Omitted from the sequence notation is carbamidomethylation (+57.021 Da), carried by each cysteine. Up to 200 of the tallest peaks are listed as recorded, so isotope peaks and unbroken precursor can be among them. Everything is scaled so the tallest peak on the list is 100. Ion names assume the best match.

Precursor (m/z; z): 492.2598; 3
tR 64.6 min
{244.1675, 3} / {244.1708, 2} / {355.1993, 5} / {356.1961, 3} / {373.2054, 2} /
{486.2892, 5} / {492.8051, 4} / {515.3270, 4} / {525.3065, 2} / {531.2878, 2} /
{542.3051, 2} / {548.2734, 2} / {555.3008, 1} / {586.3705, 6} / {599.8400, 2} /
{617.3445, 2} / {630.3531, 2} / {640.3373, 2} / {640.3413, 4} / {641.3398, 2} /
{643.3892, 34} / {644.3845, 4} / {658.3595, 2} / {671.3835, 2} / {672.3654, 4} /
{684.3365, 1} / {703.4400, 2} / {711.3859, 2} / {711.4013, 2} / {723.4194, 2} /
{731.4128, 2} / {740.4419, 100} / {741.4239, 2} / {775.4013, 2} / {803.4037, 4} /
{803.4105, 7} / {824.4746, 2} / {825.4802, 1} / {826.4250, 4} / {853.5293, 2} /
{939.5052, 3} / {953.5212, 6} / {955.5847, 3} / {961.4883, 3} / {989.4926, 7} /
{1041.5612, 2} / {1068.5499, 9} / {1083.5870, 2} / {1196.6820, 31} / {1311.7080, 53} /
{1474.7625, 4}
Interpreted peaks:
| m/z | ion |
|---|---|
| 244.1675 | y2 +PK |
| 373.2054 | y3 +E |
| 486.2892 | y4 +I |
| 672.3654 | y5 +W |
| 1083.5870 | y9 |
| 542.3051 | y9++ |
| 1196.6820 | y10 +L |
| 1311.7080 | y11 +D |
| 548.2734 | b4 |
| 803.4037 | b7 +PSA |
| 989.4926 | b8 +W |
| 355.1993 | y3-H2O |
| 961.4883 | a8 |
| 1474.7625 | precursor |
| 684.3365 | int. PSAWIE |
Best candidate: YDLRPSAWIEPK
Est. probability: 99%
Mods: none
Molecular formula: C69H103N17O19
Theoretical neutral mass: 1473.7616 Da
Precursor mass error: -2.7 ppm
Intensity explained: 35%
Order not shown by the fragments: P5-A7, P11-K12

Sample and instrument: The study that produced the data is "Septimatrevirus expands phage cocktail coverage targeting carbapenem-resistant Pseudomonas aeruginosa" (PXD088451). The digesting enzyme was trypsin. Measured on timsTOF HT.